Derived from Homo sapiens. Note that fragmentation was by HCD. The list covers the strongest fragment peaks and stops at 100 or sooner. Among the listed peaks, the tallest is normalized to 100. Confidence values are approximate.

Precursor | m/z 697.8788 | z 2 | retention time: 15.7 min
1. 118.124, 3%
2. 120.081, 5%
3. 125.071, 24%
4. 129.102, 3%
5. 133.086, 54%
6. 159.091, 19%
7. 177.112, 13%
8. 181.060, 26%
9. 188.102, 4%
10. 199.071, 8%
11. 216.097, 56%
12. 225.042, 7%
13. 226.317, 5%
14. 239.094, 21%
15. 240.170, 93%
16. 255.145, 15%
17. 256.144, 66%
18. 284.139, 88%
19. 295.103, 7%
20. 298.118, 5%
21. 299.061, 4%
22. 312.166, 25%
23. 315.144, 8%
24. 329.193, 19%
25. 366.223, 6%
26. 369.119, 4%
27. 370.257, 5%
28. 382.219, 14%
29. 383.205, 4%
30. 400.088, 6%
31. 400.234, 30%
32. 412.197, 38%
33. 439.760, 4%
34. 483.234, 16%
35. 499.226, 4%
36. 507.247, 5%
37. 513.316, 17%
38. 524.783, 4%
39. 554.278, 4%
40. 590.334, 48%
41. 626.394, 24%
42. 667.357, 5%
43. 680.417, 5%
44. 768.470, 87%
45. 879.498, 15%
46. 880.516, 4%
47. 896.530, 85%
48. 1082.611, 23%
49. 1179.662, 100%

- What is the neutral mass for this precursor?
  1393.743 Da. Working: subtract the proton mass 1.00728 from the m/z, then multiply by 2.

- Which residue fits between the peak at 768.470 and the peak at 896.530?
  The match is glutamine (Q): gap 128.060, residue mass 128.059.

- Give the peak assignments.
  y3 +GPR = 329.193 | y4 +A = 400.234 | y5 +L = 513.316 | y6 +L = 626.394 | y8 +AA = 768.470 | y9 +Q = 896.530 | y10 +W = 1082.611 | y11 +P = 1179.662 | y11++ = 590.334 | b2 +SQ = 216.097 | b4 +PW = 499.226 | y2-NH3 = 255.145 | y3-NH3 = 312.166 | y4-H2O = 382.219 | y4-NH3 = 383.205 | y9-NH3 = 879.498 | b2-NH3 = 199.071 | a2 = 188.102 | PW-CO internal = 256.144 | PW internal = 284.139 | WQ internal = 315.144 | QPW internal = 412.197 | PWQA internal = 483.234 | PWQAAL internal = 667.357 | Imm-W = 159.091

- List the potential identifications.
  SQPWQAALLAGPR
Match probability: 99%

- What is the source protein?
  Kallikrein-14 (KLK14, Q9P0G3), residues 51 to 63.

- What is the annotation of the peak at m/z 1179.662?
  Peak at m/z 1179.662, assigned y11: the last 11 residues (PWQAALLAGPR), charge 1+.